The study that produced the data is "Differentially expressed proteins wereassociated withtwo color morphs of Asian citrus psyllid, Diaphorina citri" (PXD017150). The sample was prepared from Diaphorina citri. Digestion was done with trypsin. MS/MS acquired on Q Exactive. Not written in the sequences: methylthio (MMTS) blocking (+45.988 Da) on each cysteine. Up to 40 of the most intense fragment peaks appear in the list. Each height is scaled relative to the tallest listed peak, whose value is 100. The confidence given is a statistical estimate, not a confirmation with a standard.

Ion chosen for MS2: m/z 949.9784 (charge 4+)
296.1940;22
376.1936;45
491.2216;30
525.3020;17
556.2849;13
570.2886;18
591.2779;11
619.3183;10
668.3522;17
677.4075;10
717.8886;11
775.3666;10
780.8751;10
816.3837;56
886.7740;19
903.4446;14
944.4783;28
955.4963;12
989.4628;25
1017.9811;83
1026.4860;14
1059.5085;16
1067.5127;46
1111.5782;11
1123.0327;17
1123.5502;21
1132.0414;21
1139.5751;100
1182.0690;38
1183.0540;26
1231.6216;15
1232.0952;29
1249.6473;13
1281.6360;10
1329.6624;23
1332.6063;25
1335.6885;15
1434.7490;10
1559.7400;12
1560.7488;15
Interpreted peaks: 376.1936 = y4, 491.2216 = y5 +D, 816.3837 = y8 +PLD, 944.4783 = y9 +K, 1059.5085 = y10 +D, 1332.6063 = y12 +SW, 1559.7400 = y14 +NL, 903.4446 = y16++ +FV, 989.4628 = y18++ +GD, 1017.9811 = y19++ +G, 1067.5127 = y20++ +V, 1182.0690 = y22++ +TQ, 1329.6624 = y25++ +PVV, 886.7740 = y25+++, 591.2779 = b5, 775.3666 = b7 +PS, 1026.4860 = b10 +PPG, 1139.5751 = b11 +I, 570.2886 = b11++, 1335.6885 = b13 +PV, 668.3522 = b13++, 1434.7490 = b14 +V, 717.8886 = b14++, 1123.0327 = y21-NH3++, 1111.5782 = a11, 296.1940 = int(PVV), 525.3020 = int(PVVTQ), 1560.7488 = y14 isotope
Suggested sequence: SPYDKPSPPGIPVVTQVGGDFVNLSWDKPLDDGGSR
Confidence: 0.90
Mods: none
Elemental formula: C170H258N44O55
Error: +2.7 ppm
Explained intensity: 80%
Backbone bonds with an ion: 17 of 35
From protein: Twitchin-like (LOC103512394, A0A1S4EFF8)
Protein's organism: Diaphorina citri
Order taken from the database: S1-K5, P6-S7, P8-G10, P12-V13, T15-Q16, G19-D20, F21-V22, N23-L24, S25-W26, P29-D31, G33-R36